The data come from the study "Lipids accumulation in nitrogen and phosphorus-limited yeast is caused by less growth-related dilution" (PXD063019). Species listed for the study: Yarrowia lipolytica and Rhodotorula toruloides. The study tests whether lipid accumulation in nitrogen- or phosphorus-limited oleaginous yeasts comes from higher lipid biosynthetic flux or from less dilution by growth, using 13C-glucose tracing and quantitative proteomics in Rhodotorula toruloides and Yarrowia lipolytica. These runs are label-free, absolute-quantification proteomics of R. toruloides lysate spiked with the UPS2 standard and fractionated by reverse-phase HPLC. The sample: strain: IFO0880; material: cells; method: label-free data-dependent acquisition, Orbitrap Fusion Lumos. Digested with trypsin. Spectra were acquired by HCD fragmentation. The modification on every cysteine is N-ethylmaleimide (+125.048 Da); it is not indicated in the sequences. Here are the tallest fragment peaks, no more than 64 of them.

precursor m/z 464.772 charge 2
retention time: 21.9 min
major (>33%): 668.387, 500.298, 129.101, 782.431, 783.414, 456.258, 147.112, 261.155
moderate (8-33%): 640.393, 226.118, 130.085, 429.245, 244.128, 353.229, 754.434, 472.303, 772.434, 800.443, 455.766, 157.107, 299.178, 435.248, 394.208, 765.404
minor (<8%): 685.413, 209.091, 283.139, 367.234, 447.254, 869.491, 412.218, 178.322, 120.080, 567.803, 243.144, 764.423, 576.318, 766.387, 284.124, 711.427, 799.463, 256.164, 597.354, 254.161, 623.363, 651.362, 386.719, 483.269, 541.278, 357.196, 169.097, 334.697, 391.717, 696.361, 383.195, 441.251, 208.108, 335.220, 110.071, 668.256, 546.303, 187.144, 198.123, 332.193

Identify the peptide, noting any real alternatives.
RPVFPANK - very strong

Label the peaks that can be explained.
- 120.08: F immonium
- 129.10: y1-18
- 130.09: y1-17
- 147.11: y1
- 169.10: internal-PA
- 243.14: y2-18
- 244.13: y2-17
- 254.16: b2
- 261.16: y2
- 283.14: internal-PAN
- 299.18: b5(2+)
- 332.19: y3
- 334.70: b6(2+)
- 335.22: b3-18
- 353.23: b3
- 386.72: y7(2+)
- 391.72: b7(2+)
- 412.22: y4-17
- 429.25: y4
- 441.25: internal-PVFP
- 455.77: p-18(2+)
- 456.26: p-17(2+)
- 472.30: a4
- 483.27: b4-17
- 500.30: b4
- 576.32: y5
- 597.35: b5
- 640.39: a6
- 651.36: b6-17
- 668.39: b6
- 754.43: a7
- 764.42: b7-18
- 765.40: b7-17
- 772.43: y7
- 782.43: b7

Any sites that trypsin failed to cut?
No site was missed.

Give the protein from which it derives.
Threonine dehydratase (RHTO0S_06e00188g, A0A061AVR0, Rhodotorula toruloides), residues 61 to 68 (not unique: other genes encoding it, 2).

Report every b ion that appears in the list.
b2, b3, b4, b5, b6 and b7.

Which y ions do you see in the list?
y1, y2, y3, y4, y5 and y7.